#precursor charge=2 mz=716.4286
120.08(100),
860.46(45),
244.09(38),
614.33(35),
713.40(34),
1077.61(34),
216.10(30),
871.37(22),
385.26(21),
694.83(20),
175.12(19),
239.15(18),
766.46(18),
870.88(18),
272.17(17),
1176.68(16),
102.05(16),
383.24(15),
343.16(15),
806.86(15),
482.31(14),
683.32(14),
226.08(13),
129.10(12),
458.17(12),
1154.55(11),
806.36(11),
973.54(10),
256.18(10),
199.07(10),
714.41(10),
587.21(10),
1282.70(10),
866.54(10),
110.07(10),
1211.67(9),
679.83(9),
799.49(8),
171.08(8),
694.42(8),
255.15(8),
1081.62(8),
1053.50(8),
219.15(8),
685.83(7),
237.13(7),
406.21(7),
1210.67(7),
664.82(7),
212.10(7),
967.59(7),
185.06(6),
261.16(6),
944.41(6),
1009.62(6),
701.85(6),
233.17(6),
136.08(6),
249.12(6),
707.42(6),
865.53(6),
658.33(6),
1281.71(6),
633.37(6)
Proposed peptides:
1. VRVPFSLPITFR: 0.60
2. VRVPFSIPLTFR: 0.25
Peak annotations for the leading candidate:
120.08,Imm-F
175.12,y1
239.15,b2-NH3
256.18,b2
406.21,y3-NH3
633.37,y5
707.42,prec-H2O++
799.49,b7
1009.62,b9
1077.61,y9
1176.68,y10

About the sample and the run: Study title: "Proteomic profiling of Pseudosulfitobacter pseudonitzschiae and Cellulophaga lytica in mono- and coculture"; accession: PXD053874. The study's record names Cellulophaga lytica and Pseudosulfitobacter pseudonitzschiae. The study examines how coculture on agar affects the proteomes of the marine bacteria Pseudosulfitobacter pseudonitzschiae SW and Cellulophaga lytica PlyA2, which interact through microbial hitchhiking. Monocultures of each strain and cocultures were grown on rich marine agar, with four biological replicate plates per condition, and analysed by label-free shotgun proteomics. The sample: material: cells from agar colonies; medium: RMAR agar (1.2% agar). The protein sample was treated with trypsin for digestion. The instrument in this experiment was Orbitrap Exploris 480; ions were fragmented by HCD.